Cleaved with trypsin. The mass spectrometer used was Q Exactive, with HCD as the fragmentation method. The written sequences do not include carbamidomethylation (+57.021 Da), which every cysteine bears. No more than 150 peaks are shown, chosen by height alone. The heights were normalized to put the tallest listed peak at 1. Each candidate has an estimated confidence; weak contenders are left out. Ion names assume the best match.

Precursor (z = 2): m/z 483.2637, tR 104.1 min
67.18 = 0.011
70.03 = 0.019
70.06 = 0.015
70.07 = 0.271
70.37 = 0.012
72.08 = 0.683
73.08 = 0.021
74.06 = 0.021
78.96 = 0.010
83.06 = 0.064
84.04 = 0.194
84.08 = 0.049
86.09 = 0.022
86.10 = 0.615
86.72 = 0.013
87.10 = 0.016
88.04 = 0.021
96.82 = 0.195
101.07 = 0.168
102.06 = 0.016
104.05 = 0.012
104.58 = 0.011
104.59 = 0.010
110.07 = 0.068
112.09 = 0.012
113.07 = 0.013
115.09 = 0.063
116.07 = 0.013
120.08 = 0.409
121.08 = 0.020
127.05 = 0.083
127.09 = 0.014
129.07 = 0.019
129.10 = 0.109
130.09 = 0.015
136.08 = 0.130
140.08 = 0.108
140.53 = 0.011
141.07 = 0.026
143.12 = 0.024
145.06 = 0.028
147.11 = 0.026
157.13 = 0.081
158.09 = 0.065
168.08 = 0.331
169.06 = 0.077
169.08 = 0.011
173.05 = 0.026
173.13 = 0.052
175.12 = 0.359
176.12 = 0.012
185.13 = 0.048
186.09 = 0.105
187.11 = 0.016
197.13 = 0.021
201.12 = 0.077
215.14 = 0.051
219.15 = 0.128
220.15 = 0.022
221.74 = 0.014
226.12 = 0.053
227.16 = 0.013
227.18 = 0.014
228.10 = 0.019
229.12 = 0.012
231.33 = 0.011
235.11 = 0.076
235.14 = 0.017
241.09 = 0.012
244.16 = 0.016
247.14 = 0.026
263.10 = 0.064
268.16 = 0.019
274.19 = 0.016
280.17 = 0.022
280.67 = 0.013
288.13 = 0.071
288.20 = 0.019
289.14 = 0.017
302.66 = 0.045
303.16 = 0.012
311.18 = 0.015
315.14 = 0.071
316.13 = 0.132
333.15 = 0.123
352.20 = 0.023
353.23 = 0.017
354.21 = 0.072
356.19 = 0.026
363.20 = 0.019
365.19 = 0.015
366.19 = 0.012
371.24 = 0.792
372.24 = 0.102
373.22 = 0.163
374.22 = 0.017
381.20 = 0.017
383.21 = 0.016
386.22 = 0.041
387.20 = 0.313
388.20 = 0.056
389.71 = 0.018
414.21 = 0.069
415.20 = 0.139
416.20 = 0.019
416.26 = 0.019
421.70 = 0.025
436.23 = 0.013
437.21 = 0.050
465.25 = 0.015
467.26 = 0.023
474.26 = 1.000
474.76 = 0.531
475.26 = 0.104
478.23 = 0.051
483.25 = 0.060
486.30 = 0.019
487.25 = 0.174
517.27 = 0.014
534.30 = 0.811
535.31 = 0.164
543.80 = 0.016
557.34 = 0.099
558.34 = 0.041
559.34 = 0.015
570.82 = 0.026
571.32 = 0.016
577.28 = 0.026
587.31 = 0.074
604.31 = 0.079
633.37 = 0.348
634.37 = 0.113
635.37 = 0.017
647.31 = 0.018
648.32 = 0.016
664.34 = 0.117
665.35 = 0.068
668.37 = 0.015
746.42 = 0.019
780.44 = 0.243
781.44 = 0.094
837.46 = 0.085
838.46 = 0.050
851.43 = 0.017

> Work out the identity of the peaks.
175.12 y1+ +R | 274.19 y2+ +V | 371.24 y3+ +P | 534.30 y4+ +Y | 633.37 y5+ +V | 780.44 y6+ +F | 837.46 y7+ +G | 186.09 b2+ +QG | 333.15 b3+ +F | 353.23 y3-H2O+ | 354.21 y3-NH3+ | 517.27 y4-NH3+ | 168.08 b2-H2O+ | 169.06 b2-NH3+ | 315.14 b3-H2O+ | 316.13 b3-NH3+ | 414.21 b4-H2O+ | 415.20 b4-NH3+ | 577.28 b5-H2O+ | 101.07 a1+ | 158.09 a2+ | 474.26 prec-H2O++ | 197.13 PV internal | 219.15 FV-CO internal | 247.14 FV internal | 70.07 immonium P | 72.08 immonium V | 84.04 immonium Q-NH3 | 112.09 immonium R-NH3 | 120.08 immonium F | 136.08 immonium Y | 73.08 immonium V isotope | 121.08 immonium F isotope | 169.08 b2-H2O+ isotope | 176.12 y1+ isotope | 220.15 FV-CO internal isotope | 372.24 y3+ isotope | 416.20 b4-NH3+ isotope | 474.76 prec-H2O++ isotope | 475.26 prec-H2O++ 2nd isotope | 535.31 y4+ isotope | 634.37 y5+ isotope | 635.37 y5+ 2nd isotope | 781.44 y6+ isotope | 838.46 y7+ isotope

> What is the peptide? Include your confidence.
QGFVYPVR
Confidence in the match: confident, 99%

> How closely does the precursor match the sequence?
Calculated m/z: 483.2638; error: -0.2 ppm.